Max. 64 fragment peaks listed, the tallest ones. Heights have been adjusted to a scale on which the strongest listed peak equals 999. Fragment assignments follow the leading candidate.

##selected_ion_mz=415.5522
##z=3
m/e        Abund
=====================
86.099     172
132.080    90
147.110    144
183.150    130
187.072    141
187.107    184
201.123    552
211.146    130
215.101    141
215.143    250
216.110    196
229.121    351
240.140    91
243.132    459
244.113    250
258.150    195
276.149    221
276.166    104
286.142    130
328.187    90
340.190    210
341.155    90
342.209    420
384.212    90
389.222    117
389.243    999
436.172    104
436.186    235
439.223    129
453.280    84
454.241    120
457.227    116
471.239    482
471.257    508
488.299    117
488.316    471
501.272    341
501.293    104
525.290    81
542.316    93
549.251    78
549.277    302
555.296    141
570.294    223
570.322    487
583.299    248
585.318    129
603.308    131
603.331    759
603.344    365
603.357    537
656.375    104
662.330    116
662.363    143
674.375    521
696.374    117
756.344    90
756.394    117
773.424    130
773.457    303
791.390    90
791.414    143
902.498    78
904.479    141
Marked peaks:
y1	147.110
y3	436.186
y4	549.277
y5	662.363
y6	791.390
y7	904.479
y8++	501.272
b2	244.113
b3	341.155
b4	454.241
b6	696.374
y2-H2O	258.150
a2	216.110
imm. L/I	86.099
Putative IDs:
  GWPLELLC(+57.02)EK - 65%
  GWPLELIC(+57.02)EK - 30%
Precursor neutral mass: 1243.635 Da

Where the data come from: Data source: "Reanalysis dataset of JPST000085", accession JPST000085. Sample origin: Homo sapiens. Sample details: strain: 585A1 induced pluripotent stem cell line; material: cells. Protease: trypsin. The instrument in this experiment was TripleTOF 5600.